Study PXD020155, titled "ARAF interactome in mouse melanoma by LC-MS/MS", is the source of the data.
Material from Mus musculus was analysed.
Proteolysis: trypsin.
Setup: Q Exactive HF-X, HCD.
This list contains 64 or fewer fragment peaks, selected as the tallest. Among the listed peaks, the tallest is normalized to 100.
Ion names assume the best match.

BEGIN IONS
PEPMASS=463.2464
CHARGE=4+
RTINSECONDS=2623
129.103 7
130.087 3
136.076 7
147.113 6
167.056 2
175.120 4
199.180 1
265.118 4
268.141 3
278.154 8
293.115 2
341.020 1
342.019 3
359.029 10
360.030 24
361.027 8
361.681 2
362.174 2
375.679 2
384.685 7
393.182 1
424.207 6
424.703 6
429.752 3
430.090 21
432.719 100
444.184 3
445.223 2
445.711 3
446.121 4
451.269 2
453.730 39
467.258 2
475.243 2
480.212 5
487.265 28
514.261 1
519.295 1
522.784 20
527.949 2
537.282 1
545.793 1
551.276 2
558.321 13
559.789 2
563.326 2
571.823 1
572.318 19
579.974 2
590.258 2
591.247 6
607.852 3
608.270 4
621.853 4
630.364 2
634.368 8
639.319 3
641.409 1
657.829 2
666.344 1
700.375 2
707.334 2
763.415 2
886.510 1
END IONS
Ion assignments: y1 +K (147.113), y2 +M (278.154), y3 +D (393.182), y4 +S (480.212), y5 +Q (608.270), y6 +V (707.334), b7^2 (429.752), b8^2 +D (487.265), b9^2 +A (522.784), b10^2 +V (572.318), b11^2 +V (621.853), y1-H2O (129.103), y1-NH3 (130.087), y5-H2O (590.258), y5-NH3 (591.247), a2 (199.180)
First choice: LIGRRFDDAVVQSDMK [0.99]
Error: +2.6 ppm; Share of listed intensity explained: 27%; Bond coverage: 9 of 15; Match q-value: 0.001; Source protein: Heat shock cognate 71 kDa protein (Hspa8, P63017); Position in protein: 73-88; Observed mass: 1848.956 Da